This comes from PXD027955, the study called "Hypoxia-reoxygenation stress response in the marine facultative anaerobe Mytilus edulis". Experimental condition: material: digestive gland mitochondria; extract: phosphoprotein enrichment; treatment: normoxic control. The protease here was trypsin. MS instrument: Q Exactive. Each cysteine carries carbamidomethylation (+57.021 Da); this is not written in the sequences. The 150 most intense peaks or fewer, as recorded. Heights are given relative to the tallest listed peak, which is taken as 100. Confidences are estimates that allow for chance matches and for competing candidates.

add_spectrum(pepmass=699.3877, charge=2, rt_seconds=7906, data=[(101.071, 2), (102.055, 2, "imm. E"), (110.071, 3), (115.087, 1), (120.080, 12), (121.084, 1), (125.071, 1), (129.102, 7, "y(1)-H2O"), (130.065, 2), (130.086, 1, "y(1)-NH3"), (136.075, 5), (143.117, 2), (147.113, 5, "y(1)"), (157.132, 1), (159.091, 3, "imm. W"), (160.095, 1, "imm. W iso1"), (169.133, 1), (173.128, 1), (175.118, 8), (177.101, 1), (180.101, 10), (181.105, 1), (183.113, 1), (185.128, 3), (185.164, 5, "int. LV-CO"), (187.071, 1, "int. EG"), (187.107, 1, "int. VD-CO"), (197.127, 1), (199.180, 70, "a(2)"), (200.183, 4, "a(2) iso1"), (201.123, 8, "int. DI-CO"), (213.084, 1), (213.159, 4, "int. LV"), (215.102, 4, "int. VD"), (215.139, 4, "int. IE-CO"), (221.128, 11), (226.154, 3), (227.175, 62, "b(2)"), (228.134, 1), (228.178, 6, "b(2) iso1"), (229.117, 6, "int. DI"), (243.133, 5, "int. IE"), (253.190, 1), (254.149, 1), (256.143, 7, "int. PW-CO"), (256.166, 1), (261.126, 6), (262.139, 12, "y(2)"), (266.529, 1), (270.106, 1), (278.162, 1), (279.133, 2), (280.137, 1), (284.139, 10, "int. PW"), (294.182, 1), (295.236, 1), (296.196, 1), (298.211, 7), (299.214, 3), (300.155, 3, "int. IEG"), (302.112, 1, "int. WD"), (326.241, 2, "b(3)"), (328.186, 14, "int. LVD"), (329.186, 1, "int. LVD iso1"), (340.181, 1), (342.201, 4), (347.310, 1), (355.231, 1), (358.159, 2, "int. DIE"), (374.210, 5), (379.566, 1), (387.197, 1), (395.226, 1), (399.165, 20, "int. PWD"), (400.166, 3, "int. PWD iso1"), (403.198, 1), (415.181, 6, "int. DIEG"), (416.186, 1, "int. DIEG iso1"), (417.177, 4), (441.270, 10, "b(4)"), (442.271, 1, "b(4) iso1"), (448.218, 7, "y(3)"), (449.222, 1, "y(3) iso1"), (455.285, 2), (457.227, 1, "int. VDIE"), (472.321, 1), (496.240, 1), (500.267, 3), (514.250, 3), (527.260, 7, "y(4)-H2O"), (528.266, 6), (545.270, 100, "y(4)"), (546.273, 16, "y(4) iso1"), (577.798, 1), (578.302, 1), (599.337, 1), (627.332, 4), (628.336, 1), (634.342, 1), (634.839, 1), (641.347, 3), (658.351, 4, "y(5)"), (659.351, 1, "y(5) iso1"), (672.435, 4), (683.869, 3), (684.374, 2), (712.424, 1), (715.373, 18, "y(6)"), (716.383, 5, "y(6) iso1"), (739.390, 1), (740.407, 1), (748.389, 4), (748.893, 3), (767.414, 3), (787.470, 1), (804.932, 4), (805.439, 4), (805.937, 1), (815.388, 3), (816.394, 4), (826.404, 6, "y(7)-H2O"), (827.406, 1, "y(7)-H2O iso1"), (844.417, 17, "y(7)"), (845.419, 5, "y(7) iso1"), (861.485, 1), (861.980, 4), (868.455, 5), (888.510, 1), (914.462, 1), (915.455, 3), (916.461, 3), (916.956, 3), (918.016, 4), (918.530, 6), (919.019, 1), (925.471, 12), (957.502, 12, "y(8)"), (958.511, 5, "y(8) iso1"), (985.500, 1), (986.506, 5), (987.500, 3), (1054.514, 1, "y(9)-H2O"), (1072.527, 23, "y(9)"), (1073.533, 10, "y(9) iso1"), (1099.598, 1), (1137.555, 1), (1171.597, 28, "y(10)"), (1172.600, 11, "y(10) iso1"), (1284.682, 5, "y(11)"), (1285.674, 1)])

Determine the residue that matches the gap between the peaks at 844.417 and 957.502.
The residue mass of leucine or isoleucine (L/I) is 113.084, which matches the gap of 113.085.

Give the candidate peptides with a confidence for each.
ILVDIEGLPWDK
Probability correct: 0.99
Runners-up: none